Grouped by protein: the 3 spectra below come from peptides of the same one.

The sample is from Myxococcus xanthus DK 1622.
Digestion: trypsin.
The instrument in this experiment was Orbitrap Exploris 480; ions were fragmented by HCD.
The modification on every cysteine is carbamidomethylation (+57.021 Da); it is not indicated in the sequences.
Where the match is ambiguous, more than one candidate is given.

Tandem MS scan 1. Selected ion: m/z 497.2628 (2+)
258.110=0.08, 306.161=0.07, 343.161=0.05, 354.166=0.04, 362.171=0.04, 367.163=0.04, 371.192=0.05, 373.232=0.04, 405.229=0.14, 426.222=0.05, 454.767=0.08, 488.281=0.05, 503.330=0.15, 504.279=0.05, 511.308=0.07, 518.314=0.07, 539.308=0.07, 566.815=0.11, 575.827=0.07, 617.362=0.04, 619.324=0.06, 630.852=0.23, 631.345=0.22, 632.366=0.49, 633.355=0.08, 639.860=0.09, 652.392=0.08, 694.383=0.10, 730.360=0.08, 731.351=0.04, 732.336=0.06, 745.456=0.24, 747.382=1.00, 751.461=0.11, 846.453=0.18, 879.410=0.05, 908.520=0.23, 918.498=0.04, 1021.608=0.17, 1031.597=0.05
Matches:
  FVDNLVMR | near certain
Assignments:
258.110=0.08 "n/a", 306.161=0.07 "y2", 343.161=0.05 "internal DNL", 354.166=0.04 "n/a", 362.171=0.04 "b3", 367.163=0.04 "n/a", 371.192=0.05 "n/a", 373.232=0.04 "n/a", 405.229=0.14 "y3", 426.222=0.05 "n/a", 454.767=0.08 "n/a", 488.281=0.05 "n/a", 503.330=0.15 "n/a", 504.279=0.05 "n/a", 511.308=0.07 "n/a", 518.314=0.07 "y4", 539.308=0.07 "n/a", 566.815=0.11 "n/a", 575.827=0.07 "n/a", 617.362=0.04 "n/a", 619.324=0.06 "n/a", 630.852=0.23 "n/a", 631.345=0.22 "n/a", 632.366=0.49 "n/a", 633.355=0.08 "n/a", 639.860=0.09 "n/a", 652.392=0.08 "n/a", 694.383=0.10 "n/a", 730.360=0.08 "y6-NH3", 731.351=0.04 "n/a", 732.336=0.06 "n/a", 745.456=0.24 "n/a", 747.382=1.00 "y6", 751.461=0.11 "n/a", 846.453=0.18 "y7", 879.410=0.05 "n/a", 908.520=0.23 "n/a", 918.498=0.04 "n/a", 1021.608=0.17 "n/a", 1031.597=0.05 "n/a"

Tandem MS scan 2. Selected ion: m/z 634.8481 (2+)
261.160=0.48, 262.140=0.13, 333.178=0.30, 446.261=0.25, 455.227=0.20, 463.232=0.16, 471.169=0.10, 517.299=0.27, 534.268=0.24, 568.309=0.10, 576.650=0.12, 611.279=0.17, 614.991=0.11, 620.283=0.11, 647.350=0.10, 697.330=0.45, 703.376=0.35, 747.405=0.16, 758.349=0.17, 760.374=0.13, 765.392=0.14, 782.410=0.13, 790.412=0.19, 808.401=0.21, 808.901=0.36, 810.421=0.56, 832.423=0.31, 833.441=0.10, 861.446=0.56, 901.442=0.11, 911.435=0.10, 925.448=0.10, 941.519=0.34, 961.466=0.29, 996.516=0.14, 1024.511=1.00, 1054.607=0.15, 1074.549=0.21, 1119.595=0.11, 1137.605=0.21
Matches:
  DVLPDHLAYIL | near certain
Assignments:
261.160=0.48 "n/a", 262.140=0.13 "n/a", 333.178=0.30 "n/a", 446.261=0.25 "n/a", 455.227=0.20 "n/a", 463.232=0.16 "internal LPDH", 471.169=0.10 "n/a", 517.299=0.27 "n/a", 534.268=0.24 "internal PDHLA", 568.309=0.10 "n/a", 576.650=0.12 "n/a", 611.279=0.17 "n/a", 614.991=0.11 "n/a", 620.283=0.11 "n/a", 647.350=0.10 "n/a", 697.330=0.45 "internal PDHLAY", 703.376=0.35 "n/a", 747.405=0.16 "n/a", 758.349=0.17 "n/a", 760.374=0.13 "n/a", 765.392=0.14 "n/a", 782.410=0.13 "n/a", 790.412=0.19 "b7", 808.401=0.21 "n/a", 808.901=0.36 "n/a", 810.421=0.56 "n/a", 832.423=0.31 "n/a", 833.441=0.10 "n/a", 861.446=0.56 "b8", 901.442=0.11 "n/a", 911.435=0.10 "n/a", 925.448=0.10 "n/a", 941.519=0.34 "y8", 961.466=0.29 "n/a", 996.516=0.14 "a9", 1024.511=1.00 "b9", 1054.607=0.15 "y9", 1074.549=0.21 "n/a", 1119.595=0.11 "b10-H2O", 1137.605=0.21 "b10"

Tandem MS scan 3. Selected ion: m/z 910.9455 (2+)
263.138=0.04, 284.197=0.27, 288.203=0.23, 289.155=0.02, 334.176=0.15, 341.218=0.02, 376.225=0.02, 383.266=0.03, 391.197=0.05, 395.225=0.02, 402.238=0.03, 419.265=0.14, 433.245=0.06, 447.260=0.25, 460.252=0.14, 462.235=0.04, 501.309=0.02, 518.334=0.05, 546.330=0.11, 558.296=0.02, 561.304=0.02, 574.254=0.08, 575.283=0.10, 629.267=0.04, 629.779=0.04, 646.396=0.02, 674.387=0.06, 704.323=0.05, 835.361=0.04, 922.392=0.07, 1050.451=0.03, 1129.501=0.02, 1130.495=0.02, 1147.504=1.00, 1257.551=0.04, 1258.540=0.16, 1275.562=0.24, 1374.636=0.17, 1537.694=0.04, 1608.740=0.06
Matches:
  LVAYVQPQSMEN[Deamidated]GDLR | near certain
Assignments:
263.138=0.04 "internal YV", 284.197=0.27 "b3", 288.203=0.23 "y2", 289.155=0.02 "n/a", 334.176=0.15 "internal VAY", 341.218=0.02 "n/a", 376.225=0.02 "n/a", 383.266=0.03 "n/a", 391.197=0.05 "internal YVQ", 395.225=0.02 "n/a", 402.238=0.03 "n/a", 419.265=0.14 "a4", 433.245=0.06 "internal VAYV", 447.260=0.25 "b4", 460.252=0.14 "y4", 462.235=0.04 "internal AYVQ", 501.309=0.02 "n/a", 518.334=0.05 "a5", 546.330=0.11 "b5", 558.296=0.02 "n/a", 561.304=0.02 "n/a", 574.254=0.08 "y10^2", 575.283=0.10 "y5", 629.267=0.04 "n/a", 629.779=0.04 "n/a", 646.396=0.02 "a6", 674.387=0.06 "b6", 704.323=0.05 "y6", 835.361=0.04 "y7", 922.392=0.07 "y8", 1050.451=0.03 "y9", 1129.501=0.02 "y10-H2O", 1130.495=0.02 "y10-H2O isotope", 1147.504=1.00 "y10", 1257.551=0.04 "y11-H2O", 1258.540=0.16 "y11-NH3", 1275.562=0.24 "y11", 1374.636=0.17 "y12", 1537.694=0.04 "y13", 1608.740=0.06 "y14"

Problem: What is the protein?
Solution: Non-ribosomal peptide synthetase (MXAN_4296, Q1D4F2).

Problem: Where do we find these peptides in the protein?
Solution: FVDNLVMR (360-367), DVLPDHLAYIL (670-680), LVAYVQPQSMENGDLR (976-991).

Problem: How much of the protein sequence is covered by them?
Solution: 35 of its 1435 residues (2%).